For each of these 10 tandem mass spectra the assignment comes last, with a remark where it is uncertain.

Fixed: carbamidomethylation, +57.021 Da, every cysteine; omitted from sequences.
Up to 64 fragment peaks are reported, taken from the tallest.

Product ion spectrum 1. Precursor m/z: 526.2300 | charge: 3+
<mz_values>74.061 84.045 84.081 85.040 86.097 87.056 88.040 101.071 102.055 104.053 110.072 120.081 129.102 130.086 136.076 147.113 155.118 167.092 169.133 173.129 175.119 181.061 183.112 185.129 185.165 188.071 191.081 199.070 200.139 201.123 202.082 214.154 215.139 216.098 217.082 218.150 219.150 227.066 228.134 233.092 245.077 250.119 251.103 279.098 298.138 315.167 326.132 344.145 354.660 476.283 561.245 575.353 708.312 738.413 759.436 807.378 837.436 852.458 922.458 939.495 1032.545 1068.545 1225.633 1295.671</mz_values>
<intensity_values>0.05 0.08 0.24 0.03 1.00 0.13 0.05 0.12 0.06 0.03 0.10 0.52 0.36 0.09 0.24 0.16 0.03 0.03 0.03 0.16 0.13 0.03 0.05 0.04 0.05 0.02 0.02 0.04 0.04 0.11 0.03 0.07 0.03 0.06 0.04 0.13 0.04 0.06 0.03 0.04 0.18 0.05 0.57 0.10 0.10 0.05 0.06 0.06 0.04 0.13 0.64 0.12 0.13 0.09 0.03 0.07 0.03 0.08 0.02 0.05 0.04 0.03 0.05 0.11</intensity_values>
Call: none found

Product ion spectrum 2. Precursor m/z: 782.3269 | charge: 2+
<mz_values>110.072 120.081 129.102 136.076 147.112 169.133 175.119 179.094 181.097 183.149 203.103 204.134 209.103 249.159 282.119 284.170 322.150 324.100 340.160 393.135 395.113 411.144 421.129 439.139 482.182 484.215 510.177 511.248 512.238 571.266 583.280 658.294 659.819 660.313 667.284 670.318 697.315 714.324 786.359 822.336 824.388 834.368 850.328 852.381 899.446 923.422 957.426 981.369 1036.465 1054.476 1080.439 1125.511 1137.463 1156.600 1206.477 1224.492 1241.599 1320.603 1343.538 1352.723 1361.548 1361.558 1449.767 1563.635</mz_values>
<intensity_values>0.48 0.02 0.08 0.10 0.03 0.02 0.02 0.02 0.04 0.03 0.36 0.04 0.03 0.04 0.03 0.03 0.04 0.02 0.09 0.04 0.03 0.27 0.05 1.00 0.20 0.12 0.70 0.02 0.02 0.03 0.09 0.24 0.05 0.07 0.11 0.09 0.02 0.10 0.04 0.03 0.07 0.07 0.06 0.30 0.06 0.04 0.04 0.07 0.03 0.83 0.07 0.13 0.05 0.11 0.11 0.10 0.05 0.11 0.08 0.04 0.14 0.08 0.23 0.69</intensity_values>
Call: unidentified

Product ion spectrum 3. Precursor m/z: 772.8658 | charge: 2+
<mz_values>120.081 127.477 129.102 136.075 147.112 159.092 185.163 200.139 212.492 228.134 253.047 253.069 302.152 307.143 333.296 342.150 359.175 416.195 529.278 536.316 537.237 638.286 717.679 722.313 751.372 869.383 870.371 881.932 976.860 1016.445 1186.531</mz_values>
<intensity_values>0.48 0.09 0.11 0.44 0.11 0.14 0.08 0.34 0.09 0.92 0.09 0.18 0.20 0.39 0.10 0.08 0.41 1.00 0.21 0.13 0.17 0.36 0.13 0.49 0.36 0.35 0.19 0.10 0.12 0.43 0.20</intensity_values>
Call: no confident match

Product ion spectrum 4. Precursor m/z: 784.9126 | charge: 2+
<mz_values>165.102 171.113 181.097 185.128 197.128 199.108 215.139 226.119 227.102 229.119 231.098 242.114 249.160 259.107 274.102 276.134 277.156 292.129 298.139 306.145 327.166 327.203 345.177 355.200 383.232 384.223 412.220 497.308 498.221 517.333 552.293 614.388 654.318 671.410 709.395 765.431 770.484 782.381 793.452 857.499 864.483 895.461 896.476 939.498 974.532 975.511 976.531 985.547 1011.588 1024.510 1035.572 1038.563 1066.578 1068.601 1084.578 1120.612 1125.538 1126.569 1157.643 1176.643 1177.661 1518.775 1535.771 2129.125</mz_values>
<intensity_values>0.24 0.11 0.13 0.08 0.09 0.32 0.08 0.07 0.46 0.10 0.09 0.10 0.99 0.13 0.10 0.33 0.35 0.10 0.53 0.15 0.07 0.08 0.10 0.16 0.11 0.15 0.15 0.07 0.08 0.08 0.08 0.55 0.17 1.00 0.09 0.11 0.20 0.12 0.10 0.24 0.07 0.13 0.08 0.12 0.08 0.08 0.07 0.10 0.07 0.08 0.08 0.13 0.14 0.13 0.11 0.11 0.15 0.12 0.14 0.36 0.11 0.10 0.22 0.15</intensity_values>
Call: unidentified

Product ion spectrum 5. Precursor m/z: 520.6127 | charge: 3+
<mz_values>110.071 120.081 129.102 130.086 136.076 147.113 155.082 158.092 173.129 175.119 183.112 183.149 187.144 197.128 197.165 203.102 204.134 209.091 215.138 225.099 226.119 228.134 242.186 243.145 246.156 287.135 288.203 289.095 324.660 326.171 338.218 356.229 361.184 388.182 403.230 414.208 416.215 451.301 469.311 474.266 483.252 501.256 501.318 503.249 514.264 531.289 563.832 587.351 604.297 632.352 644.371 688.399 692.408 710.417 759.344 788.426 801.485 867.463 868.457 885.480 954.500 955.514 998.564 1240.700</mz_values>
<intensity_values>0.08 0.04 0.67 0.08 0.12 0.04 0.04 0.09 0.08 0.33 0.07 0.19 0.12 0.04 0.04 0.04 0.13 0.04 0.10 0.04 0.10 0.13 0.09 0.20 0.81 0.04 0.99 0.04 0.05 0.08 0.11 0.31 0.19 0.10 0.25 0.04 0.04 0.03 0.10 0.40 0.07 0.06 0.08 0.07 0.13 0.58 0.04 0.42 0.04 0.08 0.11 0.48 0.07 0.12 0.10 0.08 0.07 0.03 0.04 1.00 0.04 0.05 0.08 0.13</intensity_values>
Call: KKDFSFYLVAEGR (prob. 0.85); else none of these (prob. 0.15)
Modifications: none | Elemental formula: C73H110N18O20 | Protein: PH domain-containing protein (NEMVEDRAFT_v1g232122, A7RQD9) | Location: 67-79
Peak annotations:
- immonium F, 120.08
- b2 2+, 129.10
- immonium Y, 136.08
- y1-NH3, 158.09
- y1, 175.12
- y3, 361.18
- y4-H2O, 414.21
- y5-NH3, 514.26
- y5, 531.29
- y6, 644.37
- y8, 954.50

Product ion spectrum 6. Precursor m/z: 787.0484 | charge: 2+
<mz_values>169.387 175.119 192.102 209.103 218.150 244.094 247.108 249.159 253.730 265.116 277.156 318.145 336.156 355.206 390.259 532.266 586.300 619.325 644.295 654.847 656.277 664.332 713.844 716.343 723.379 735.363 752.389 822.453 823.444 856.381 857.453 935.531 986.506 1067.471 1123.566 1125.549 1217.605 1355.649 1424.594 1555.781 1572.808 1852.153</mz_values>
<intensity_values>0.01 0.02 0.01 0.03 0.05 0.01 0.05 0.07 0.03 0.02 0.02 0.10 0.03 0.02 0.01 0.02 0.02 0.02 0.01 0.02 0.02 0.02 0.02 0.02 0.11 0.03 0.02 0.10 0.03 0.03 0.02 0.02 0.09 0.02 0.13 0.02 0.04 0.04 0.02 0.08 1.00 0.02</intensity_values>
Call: unidentified

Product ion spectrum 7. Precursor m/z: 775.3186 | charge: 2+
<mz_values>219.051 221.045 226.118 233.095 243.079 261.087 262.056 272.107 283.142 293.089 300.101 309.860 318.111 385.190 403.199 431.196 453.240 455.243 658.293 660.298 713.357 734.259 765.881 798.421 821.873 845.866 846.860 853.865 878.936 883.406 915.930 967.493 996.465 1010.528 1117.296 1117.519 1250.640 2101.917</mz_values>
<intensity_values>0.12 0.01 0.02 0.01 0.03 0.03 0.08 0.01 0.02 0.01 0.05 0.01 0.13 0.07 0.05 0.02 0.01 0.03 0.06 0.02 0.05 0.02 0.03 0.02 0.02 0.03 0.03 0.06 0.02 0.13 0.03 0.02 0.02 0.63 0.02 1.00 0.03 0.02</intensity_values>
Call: unknown

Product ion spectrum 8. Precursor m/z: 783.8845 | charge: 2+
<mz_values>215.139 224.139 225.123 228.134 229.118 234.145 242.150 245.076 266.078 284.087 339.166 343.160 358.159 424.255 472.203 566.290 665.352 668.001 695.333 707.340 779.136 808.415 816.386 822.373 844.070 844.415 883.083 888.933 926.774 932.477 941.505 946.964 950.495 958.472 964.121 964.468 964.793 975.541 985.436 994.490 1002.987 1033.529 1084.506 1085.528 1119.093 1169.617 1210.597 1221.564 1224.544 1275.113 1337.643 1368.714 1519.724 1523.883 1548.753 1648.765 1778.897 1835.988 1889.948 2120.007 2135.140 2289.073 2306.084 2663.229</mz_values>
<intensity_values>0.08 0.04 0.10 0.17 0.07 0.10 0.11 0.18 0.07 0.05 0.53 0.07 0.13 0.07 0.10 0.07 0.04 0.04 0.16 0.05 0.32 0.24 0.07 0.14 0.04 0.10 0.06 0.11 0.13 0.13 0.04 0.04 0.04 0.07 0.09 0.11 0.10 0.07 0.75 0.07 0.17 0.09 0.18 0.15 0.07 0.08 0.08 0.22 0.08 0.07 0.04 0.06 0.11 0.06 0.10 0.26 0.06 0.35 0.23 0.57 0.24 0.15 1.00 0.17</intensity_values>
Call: no peptide assigned

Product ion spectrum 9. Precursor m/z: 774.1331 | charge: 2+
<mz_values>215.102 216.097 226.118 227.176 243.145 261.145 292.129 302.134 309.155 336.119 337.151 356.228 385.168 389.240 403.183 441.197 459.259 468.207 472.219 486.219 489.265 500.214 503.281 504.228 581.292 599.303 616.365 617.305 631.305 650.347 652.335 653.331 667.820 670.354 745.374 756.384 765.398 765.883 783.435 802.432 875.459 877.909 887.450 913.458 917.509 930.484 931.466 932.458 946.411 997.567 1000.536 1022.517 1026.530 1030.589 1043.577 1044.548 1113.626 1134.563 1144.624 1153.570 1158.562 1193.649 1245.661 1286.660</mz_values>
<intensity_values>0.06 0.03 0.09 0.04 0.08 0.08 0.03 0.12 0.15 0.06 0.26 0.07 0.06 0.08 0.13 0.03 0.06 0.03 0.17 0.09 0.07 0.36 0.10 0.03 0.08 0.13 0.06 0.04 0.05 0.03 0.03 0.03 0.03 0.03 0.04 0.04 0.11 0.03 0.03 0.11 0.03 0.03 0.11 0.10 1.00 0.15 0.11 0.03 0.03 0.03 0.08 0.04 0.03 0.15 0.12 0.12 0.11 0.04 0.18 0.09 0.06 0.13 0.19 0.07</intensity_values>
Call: unidentified

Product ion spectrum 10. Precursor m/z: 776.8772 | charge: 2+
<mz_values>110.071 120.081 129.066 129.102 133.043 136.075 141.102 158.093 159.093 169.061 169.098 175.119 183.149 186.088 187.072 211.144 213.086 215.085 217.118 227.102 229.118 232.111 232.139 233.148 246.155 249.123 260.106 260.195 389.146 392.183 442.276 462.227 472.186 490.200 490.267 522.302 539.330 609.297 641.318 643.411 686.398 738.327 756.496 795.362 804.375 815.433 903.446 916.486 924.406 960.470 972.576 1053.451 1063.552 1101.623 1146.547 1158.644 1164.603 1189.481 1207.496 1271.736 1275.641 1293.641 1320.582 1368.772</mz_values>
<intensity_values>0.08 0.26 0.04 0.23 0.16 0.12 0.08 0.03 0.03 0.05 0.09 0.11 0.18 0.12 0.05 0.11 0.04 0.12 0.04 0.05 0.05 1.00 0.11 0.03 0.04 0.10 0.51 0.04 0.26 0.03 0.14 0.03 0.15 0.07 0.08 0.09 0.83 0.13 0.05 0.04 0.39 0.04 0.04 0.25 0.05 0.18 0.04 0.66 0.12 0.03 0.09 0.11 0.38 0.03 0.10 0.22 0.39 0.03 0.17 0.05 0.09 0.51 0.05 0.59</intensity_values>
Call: no peptide assigned

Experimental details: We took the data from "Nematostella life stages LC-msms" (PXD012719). Sample organism: Nematostella vectensis. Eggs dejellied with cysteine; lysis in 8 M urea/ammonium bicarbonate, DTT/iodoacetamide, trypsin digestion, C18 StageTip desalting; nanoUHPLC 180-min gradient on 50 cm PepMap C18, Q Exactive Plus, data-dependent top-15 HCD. The protein sample was treated with trypsin for digestion. These are deconvoluted peaks, so an ion of higher charge, the precursor included, can appear at its 1+ m/z.